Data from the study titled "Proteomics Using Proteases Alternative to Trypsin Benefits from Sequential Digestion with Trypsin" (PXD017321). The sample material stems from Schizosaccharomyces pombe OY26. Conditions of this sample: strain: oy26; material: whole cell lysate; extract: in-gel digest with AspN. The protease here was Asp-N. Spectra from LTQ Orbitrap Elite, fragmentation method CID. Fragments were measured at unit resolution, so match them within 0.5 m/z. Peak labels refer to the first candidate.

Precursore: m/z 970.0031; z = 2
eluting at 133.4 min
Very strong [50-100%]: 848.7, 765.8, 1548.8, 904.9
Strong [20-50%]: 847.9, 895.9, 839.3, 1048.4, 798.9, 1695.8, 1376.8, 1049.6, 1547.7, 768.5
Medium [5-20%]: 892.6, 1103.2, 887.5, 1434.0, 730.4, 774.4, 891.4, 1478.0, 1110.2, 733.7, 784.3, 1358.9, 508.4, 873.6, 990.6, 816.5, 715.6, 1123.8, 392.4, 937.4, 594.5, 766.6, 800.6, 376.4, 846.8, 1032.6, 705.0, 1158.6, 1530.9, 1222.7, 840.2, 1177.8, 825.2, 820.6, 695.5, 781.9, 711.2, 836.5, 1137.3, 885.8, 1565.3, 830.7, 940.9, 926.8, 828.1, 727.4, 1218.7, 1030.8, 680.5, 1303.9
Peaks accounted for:
- y3, 392.4
- y8, 891.4
- y9, 990.6
- b7, 836.5
- b9, 1048.4
- b14, 1547.7
- b10-H2O, 1158.6
Possible peptides:
1. DIFMSQNLVQQATAFLL	90%
Mods: none
Molecular formula: C88H139N21O26S
Share of listed intensity explained: 10%
Backbone bonds with an ion: 4 of 16
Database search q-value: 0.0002
Source protein: Probable clathrin heavy chain (chc1, Q10161)
Position in protein: 548-564
Taxon: Schizosaccharomyces pombe
Measured neutral mass: 1937.992 Da
Stretches of unproven order: D1-N7, Q10-A14, F15-L17